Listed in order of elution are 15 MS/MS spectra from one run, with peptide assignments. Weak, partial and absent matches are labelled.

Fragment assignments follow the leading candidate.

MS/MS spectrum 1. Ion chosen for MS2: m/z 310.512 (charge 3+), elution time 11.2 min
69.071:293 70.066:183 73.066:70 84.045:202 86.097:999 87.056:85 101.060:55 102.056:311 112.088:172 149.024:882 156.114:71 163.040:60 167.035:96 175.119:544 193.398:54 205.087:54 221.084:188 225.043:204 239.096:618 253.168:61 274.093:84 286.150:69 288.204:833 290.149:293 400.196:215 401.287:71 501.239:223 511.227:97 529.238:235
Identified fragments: 175.12 is y1 +R; 288.20 is y2 +I; 401.29 is y3 +I; 286.15 is b2 +RE; 400.20 is b3 +N; 529.24 is b4 +E; 511.23 is b4-18; 501.24 is a4; 84.05 is E-18 immonium; 86.10 is L/I immonium; 87.06 is N immonium; 102.06 is E immonium; 112.09 is R-17 immonium
Top candidate: RENEIIR 0.98

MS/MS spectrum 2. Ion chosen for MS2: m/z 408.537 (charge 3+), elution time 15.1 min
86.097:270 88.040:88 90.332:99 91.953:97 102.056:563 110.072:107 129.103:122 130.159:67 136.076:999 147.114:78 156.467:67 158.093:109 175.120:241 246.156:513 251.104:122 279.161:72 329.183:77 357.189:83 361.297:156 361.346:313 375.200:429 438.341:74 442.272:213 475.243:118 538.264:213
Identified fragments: 175.12 is y1 +R; 246.16 is y2 +A; 375.20 is y3 +E; 538.26 is y4 +Y; 329.18 is b3 +KAE; 442.27 is b4 +I; 158.09 is y1-17; 357.19 is y3-18; 86.10 is L/I immonium; 88.04 is D immonium; 102.06 is E immonium; 136.08 is Y immonium
Top candidate: KAEIEDYEAR 0.99

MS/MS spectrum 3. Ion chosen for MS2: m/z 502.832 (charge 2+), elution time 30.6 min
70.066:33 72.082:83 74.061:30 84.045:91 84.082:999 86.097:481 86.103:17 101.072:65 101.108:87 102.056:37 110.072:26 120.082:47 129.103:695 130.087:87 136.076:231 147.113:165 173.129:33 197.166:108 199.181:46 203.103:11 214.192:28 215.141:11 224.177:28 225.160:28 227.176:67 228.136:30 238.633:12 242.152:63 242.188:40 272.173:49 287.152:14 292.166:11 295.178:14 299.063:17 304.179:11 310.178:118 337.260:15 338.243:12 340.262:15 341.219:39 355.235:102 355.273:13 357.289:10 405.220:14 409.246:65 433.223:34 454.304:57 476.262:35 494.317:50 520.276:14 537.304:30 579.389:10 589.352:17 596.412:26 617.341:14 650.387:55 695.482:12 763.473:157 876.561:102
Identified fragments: 147.11 is y1 +K; 310.18 is y2 +Y; 409.25 is y3 +V; 537.30 is y4 +Q; 650.39 is y5 +L; 763.47 is y6 +L; 876.56 is y7 +L; 242.19 is b2 +KL; 355.27 is b3 +L; 596.41 is b5 +LQ; 695.48 is b6 +V; 129.10 is y1-18; 130.09 is y1-17; 292.17 is y2-18; 520.28 is y4-17; 224.18 is b2-18; 225.16 is b2-17; 337.26 is b3-18; 338.24 is b3-17; 579.39 is b5-17; 101.11 is a1; 214.19 is a2; 494.32 is precursor-17^2; 199.18 is internal-LL-28; 227.18 is internal-LL; 228.14 is internal-QV; 242.15 is internal-LQ; 340.26 is internal-LLL; 341.22 is internal-LQV; 355.24 is internal-LLQ; 454.30 is internal-LLQV; 72.08 is V immonium; 84.05 is Q-17 immonium; 84.08 is K-17 immonium; 86.10 is L/I immonium; 101.07 is Q immonium; 136.08 is Y immonium
Top candidate: KLLLQVYK 0.99

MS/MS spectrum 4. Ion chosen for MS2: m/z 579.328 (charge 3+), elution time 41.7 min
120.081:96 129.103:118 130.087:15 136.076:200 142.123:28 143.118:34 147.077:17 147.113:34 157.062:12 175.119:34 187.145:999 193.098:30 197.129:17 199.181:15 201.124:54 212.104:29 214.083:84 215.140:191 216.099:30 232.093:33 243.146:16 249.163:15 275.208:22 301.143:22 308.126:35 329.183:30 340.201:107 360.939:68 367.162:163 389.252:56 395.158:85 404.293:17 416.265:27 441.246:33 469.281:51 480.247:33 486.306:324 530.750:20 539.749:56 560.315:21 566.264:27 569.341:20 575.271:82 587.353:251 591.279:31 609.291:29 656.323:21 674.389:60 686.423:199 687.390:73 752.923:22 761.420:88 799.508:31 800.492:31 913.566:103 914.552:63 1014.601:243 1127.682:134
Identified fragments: 147.11 is y1 +K; 275.21 is y2 +K; 389.25 is y3 +N; 486.31 is y4 +P; 587.35 is y5 +T; 686.42 is y6 +V; 799.51 is y7 +L; 1014.60 is y9 +TN; 1127.68 is y10 +I; 674.39 is y12^2 +GY; 761.42 is y14^2 +SS; 215.14 is b2 +TL; 609.29 is b6; 129.10 is y1-18; 130.09 is y1-17; 469.28 is y4-17; 569.34 is y5-18; 197.13 is b2-18; 591.28 is b6-18; 187.15 is a2; 201.12 is internal-LS; 212.10 is internal-PN; 214.08 is internal-SSG-18; 216.10 is internal-TN; 232.09 is internal-SSG; 243.15 is internal-NK; 308.13 is internal-SGY; 329.18 is internal-ITN; 340.20 is internal-PNK; 395.16 is internal-SSGY; 441.25 is internal-TPNK; 136.08 is Y immonium
Top candidate: TLSSGYITNLVTPNKK 0.99

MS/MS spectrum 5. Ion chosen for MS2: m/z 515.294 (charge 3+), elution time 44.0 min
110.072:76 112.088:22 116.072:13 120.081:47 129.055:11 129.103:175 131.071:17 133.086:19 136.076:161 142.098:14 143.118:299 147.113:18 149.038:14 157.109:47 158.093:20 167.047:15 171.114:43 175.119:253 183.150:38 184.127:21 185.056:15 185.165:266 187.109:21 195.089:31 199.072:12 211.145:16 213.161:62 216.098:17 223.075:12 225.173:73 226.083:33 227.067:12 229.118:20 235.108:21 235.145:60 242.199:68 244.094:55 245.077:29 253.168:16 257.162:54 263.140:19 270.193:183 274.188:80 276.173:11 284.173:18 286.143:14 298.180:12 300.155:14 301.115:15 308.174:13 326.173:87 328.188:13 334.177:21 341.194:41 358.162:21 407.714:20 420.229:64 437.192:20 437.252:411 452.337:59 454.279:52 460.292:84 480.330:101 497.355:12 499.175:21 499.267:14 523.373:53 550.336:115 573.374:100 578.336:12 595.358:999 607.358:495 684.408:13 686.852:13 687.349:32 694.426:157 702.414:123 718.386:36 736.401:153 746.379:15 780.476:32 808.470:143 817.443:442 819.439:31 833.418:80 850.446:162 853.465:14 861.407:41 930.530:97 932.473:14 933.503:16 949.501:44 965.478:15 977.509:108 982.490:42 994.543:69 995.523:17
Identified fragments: 175.12 is y1 +R; 274.19 is y2 +V; 437.25 is y3 +Y; 550.34 is y4 +I; 607.36 is y5 +G; 736.40 is y6 +E; 850.45 is y7 +N; 270.19 is b2 +RI; 184.13 is b3^2 +P; 480.33 is b4 +L; 595.36 is b5 +D; 298.18 is b5^2; 694.43 is b6 +V; 808.47 is b7 +N; 994.54 is b9 +EG; 157.11 is y1-18; 158.09 is y1-17; 257.16 is y2-17; 420.23 is y3-17; 718.39 is y6-18; 833.42 is y7-17; 253.17 is b2-17; 578.34 is b5-17; 977.51 is b9-17; 242.20 is a2; 452.34 is a4; 780.48 is a7; 143.12 is internal-GI-28; 171.11 is internal-GI; 183.15 is internal-IP-28; 211.15 is internal-IP; 216.10 is internal-NE-28; 226.08 is internal-NE-18; 229.12 is internal-LD; 235.15 is internal-YV-28; 244.09 is internal-NE; 263.14 is internal-YV; 300.16 is internal-EGI; 301.12 is internal-NEG; 326.17 is internal-PLD; 334.18 is internal-GIY; 112.09 is R-17 immonium; 136.08 is Y immonium
Top candidate: RIPLDVNEGIYVR 0.99
Probable co-eluting peptide: VLDELTLAR (2+), giving 213.16 is b2; 328.19 is b3; 460.29 is y4; 573.37 is y5; 702.41 is y6; 817.44 is y7; 930.53 is y8

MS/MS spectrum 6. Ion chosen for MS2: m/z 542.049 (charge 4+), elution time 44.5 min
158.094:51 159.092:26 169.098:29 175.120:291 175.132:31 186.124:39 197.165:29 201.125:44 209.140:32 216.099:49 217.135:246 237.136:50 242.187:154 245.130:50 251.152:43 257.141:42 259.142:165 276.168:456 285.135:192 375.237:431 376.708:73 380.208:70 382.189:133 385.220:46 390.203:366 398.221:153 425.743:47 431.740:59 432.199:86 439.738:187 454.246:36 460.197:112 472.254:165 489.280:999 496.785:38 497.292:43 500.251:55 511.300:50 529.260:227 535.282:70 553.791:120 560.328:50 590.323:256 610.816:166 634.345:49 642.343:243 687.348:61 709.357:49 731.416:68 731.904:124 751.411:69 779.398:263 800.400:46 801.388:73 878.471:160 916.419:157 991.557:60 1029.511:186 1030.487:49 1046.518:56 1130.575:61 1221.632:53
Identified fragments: 175.12 is y1 +R; 276.17 is y2 +T; 375.24 is y3 +V; 489.28 is y4 +N; 590.32 is y5 +T; 1046.52 is y9; 242.19 is b2 +IK; 560.33 is b9^2; 158.09 is y1-17; 259.14 is y2-17; 472.25 is y4-17; 687.35 is y6-17; 800.40 is y7-18; 801.39 is y7-17; 916.42 is y8-17; 201.13 is internal-VT; 209.14 is internal-HV-28; 216.10 is internal-NT; 217.14 is internal-PF-28; 237.14 is internal-HV; 245.13 is internal-PF; 251.15 is internal-IH; 257.14 is internal-FH-28; 285.14 is internal-FH; 382.19 is internal-PFH; 398.22 is internal-HFI; 497.29 is internal-FIHV; 529.26 is internal-PFHF; 535.28 is internal-HFIH; 642.34 is internal-PFHFI; 779.40 is internal-PFHFIH
Top candidate: IKPFHFIHVLDNNTNVTR 0.90

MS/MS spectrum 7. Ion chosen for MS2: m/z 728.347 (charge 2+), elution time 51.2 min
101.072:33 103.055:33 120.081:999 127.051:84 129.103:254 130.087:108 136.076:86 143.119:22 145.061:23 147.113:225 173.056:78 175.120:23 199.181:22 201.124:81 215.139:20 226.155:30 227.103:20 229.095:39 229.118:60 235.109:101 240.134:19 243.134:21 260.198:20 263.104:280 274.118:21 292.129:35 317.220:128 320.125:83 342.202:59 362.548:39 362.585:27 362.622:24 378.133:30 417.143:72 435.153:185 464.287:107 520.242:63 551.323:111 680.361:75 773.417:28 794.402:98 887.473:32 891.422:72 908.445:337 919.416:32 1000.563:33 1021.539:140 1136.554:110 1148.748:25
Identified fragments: 147.11 is y1 +K; 260.20 is y2 +I; 317.22 is y3 +G; 464.29 is y4 +F; 551.32 is y5 +S; 680.36 is y6 +E; 794.40 is y7 +N; 908.45 is y8 +N; 1021.54 is y9 +I; 1136.55 is y10 +D; 173.06 is b2 +GD; 320.13 is b3 +F; 435.15 is b4 +D; 129.10 is y1-18; 130.09 is y1-17; 891.42 is y8-17; 417.14 is b4-18; 145.06 is a2; 292.13 is a3; 201.12 is internal-DI-28; 229.10 is internal-NN; 229.12 is internal-DI; 235.11 is internal-SF; 263.10 is internal-DF; 378.13 is internal-DFD; 120.08 is F immonium
Top candidate: GDFDINNESFGIK 0.99

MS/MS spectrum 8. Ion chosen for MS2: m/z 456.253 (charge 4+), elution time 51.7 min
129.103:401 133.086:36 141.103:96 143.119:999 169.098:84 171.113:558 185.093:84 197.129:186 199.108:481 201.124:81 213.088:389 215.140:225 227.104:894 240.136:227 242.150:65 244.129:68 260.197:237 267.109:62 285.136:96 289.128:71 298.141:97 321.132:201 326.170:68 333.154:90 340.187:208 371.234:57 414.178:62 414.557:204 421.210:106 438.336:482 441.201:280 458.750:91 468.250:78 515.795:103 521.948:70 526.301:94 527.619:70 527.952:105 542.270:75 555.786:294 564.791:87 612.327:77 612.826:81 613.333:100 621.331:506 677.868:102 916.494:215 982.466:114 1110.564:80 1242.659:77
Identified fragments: 260.20 is y2 +KL; 526.30 is y4 +HE; 916.49 is y7 +DKF; 458.75 is y7^2; 621.33 is y10^2 +PDL; 414.56 is y10^3; 677.87 is y11^2 +I; 527.62 is y13^3 +PE; 171.11 is b2 +GL; 242.15 is b3 +A; 468.25 is b5 +PE; 371.23 is y3-18; 612.33 is y10-18^2; 612.83 is y10-17^2; 143.12 is a2; 298.14 is internal-APE; 326.17 is internal-IPD; 340.19 is internal-PEI; 414.18 is internal-FHE; 441.20 is internal-PDLD; 542.27 is internal-KFHE; 527.95 is y13^3 iso1; 613.33 is y10-17^2 iso1
Top candidate: GLAPEIPDLDKFHEKL 0.90

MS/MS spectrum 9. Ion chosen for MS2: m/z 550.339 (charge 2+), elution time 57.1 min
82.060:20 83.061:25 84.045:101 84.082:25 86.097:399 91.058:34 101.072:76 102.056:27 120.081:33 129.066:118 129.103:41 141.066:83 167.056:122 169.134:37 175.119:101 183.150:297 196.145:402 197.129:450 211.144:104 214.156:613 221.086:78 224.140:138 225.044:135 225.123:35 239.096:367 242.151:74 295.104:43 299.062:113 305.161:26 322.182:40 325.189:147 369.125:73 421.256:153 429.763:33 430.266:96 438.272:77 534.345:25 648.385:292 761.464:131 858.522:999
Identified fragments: 175.12 is y1 +R; 421.26 is y3 +VF; 534.35 is y4 +I; 648.39 is y5 +N; 761.46 is y6 +L; 858.52 is y7 +P; 429.76 is y7^2; 242.15 is b2 +QL; 305.16 is y2-17; 224.14 is b2-18; 225.12 is b2-17; 101.07 is a1; 214.16 is a2; 183.15 is internal-LP-28; 211.14 is internal-LP; 325.19 is internal-PLN; 438.27 is internal-LPLN; 84.05 is Q-17 immonium; 86.10 is L/I immonium; 120.08 is F immonium
Top candidate: QLPLNIVFR 0.99

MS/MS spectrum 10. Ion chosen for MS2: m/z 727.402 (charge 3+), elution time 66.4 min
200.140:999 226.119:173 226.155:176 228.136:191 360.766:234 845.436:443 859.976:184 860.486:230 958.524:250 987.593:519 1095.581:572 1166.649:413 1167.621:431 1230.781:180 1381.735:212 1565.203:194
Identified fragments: 845.44 is y7; 958.52 is y8 +I; 1095.58 is y9 +H; 859.98 is y15^2; 228.14 is b2 +NI; 200.14 is a2; 226.12 is internal-PQ
Top candidate: NIFSPQLTLAHIDELEIAR 0.90

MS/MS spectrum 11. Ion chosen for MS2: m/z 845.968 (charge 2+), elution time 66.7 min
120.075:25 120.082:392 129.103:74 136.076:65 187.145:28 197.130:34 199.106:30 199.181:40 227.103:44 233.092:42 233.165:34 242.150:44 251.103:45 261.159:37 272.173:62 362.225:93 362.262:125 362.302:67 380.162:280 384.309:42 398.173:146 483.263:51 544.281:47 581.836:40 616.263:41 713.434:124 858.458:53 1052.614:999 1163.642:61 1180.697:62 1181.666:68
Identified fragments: 272.17 is y2 +PR; 713.43 is y6; 1052.61 is y9 +PLE; 251.10 is b2 +YS; 398.17 is b3 +F; 1163.64 is y10-17; 581.84 is y10-18^2; 233.09 is b2-18; 380.16 is b3-18; 233.17 is internal-FL-28; 242.15 is internal-LQ; 261.16 is internal-FL; 120.08 is F immonium; 136.08 is Y immonium
Top candidate: YSFLQPLESQIIPR 0.90

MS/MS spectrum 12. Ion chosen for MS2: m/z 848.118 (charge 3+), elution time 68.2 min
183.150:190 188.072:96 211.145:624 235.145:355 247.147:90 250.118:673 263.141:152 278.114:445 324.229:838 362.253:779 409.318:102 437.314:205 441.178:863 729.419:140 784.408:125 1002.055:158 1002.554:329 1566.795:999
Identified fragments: 729.42 is y6; 1566.80 is y13; 1002.06 is y17^2; 278.11 is b2 +NY; 441.18 is b3 +Y; 250.12 is a2; 183.15 is internal-PL-28; 211.15 is internal-PL; 235.15 is internal-YV-28; 263.14 is internal-YV; 324.23 is internal-PLL; 437.31 is internal-PLLL; 1002.55 is y17^2 iso1
Top candidate: NYYVPLLLPFYQTSNPEDIKK 0.90

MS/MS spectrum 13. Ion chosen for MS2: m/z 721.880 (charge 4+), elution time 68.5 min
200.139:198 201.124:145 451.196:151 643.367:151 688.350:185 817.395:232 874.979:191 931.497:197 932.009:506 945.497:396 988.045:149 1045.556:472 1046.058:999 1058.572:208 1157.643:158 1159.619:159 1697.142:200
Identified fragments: 688.35 is y5; 817.40 is y6 +E; 945.50 is y7 +K; 1058.57 is y8 +I; 1157.64 is y9 +V; 643.37 is y10^2 +K; 931.50 is y15^2; 988.05 is y16^2 +I; 1045.56 is y17^2 +D; 201.12 is internal-SL; 1046.06 is y17^2 iso1
Top candidate: EGYFANIDINSLFDKVIKENVHYR 0.90

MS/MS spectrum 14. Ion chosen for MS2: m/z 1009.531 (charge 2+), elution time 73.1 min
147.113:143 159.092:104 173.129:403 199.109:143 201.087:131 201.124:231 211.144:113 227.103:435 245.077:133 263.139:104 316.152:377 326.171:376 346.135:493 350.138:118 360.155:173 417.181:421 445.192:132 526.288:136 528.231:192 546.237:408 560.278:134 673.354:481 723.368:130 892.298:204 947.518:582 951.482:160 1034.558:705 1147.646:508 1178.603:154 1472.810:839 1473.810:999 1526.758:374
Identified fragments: 147.11 is y1 +K; 947.52 is y8; 1034.56 is y9 +S; 1147.65 is y10 +L; 1472.81 is y13 +PEV; 201.12 is b2 +SI; 316.15 is b3 +D; 445.19 is b4 +E; 546.24 is b5 +T; 528.23 is b5-18; 173.13 is a2; 199.11 is internal-TP; 227.10 is internal-PE; 245.08 is internal-DE; 326.17 is internal-PEV; 360.16 is internal-PFD; 526.29 is internal-PEVLS; 1473.81 is y13 iso1
Top candidate: SIDETPEVLSPFDILQSK 0.90

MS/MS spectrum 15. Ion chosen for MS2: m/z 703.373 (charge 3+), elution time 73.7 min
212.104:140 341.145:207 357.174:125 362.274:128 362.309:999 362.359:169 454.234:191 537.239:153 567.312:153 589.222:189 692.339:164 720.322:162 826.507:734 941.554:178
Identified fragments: 826.51 is y7; 720.32 is b7; 589.22 is b6-18; 341.15 is internal-PNE; 357.17 is internal-NEL; 567.31 is internal-PNELL
Top candidate: FGADESIVTTFNPNELLLK 0.60

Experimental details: Material from Dictyostelium discoideum was analysed. Enzymatic digestion was performed using trypsin. Instrument and fragmentation method: Q Exactive, HCD.